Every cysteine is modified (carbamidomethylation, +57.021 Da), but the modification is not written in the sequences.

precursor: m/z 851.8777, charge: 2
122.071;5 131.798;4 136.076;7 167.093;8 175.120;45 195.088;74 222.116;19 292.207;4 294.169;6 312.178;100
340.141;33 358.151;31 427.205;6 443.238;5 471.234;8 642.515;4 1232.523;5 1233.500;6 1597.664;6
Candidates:
1) HGYIGEFEEVDDHR (confidence 90%)
Precursor mass error: +1.5 ppm
Intensity explained: 87%
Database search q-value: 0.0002
Organism: Sordaria macrospora
Interpreted peaks: 175.120: y1, 312.178: y2, 427.205: y3, 1232.523: y10, 195.088: b2, 358.151: b3, 471.234: b4, 294.169: y2-H2O, 340.141: b3-H2O, 167.093: a2, 443.238: a4, 136.076: Imm-Y

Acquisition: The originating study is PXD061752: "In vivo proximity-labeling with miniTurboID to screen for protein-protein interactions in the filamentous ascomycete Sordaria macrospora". Sample organism: Sordaria macrospora. Conditions of this sample: material: mycelium, biotin affinity-enriched proteins; medium: Biomalt maize medium. Proteins were proteolysed with trypsin. Acquired on Q Exactive HF. Fragments with a clear isotope pattern were recalculated as singly charged ions.